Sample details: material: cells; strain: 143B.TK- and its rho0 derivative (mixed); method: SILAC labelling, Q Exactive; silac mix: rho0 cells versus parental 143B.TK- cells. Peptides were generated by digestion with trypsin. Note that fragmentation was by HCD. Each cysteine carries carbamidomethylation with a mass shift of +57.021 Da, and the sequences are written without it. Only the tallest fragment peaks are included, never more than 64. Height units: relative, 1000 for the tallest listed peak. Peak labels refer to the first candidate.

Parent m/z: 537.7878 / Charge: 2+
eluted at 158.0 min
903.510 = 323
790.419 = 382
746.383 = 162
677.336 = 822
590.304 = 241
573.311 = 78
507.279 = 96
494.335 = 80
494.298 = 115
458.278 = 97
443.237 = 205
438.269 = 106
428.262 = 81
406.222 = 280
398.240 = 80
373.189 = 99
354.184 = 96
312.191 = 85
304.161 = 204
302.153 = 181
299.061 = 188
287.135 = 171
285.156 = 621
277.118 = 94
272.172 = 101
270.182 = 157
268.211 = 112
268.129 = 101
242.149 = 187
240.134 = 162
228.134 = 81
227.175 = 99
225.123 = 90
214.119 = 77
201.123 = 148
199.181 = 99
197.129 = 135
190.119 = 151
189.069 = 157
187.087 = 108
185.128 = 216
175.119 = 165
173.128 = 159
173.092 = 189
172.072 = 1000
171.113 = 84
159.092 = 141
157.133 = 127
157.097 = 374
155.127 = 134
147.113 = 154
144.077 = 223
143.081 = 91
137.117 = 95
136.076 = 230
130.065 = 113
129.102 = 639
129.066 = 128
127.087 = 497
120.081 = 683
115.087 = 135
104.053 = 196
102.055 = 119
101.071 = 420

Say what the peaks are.
175.119: y1
272.172: y2
443.237: y4
590.304: y5
677.336: y6
790.419: y7
903.510: y8
172.072: b1
285.156: b2
398.240: b3
268.129: b2-NH3
144.077: a1
101.071: immonium Q
120.081: immonium F

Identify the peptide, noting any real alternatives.
(carb)-QLLSFGNPR
Confidence: 99%

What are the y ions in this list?
y1, y2, y4, y5, y6, y7 and y8.